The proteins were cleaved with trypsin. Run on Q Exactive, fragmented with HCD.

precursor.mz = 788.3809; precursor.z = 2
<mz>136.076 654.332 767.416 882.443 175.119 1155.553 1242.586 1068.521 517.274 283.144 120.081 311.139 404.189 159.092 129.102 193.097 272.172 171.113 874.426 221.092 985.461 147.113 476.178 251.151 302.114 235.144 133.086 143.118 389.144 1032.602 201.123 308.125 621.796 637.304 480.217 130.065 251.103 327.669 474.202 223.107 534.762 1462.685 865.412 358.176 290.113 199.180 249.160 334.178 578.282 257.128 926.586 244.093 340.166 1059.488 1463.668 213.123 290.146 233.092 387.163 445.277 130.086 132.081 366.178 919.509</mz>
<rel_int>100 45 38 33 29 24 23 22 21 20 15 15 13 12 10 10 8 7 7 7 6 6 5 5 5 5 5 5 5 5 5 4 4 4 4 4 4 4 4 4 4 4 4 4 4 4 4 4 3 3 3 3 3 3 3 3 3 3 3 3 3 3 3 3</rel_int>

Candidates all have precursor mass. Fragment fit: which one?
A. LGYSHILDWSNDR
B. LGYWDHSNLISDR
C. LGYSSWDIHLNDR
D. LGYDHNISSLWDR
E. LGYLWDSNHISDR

Select C (LGYSSWDIHLNDR). How many b and y ions does each candidate match? 10 for A, 7 for B, 16 for C, 7 for D and 7 for E.

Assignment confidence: 99%
Fragment assignments: 136.076 is imm(Y) | 143.118 is a2 | 159.092 is imm(W) | 171.113 is b2 | 175.119 is y1 | 193.097 is int. GY-CO | 221.092 is int. GY | 223.107 is int. YS-CO | 233.092 is int. YS-H2O | 251.103 is int. YS | 251.151 is int. IH | 290.113 is int. GYS-H2O | 290.146 is y2 | 302.114 is int. WD | 308.125 is int. GYS | 334.178 is b3 | 366.178 is int. DIH | 387.163 is y3-NH3 | 389.144 is int. SWD | 404.189 is y3 | 476.178 is int. SSWD | 480.217 is int. HLND | 517.274 is y4 | 534.762 is y8²⁺ | 578.282 is y9²⁺ | 621.796 is y10²⁺ | 637.304 is y5-NH3 | 654.332 is y5 | 767.416 is y6 | 865.412 is y7-NH3 | 882.443 is y7 | 1059.488 is b9 | 1068.521 is y8 | 1155.553 is y9 | 1242.586 is y10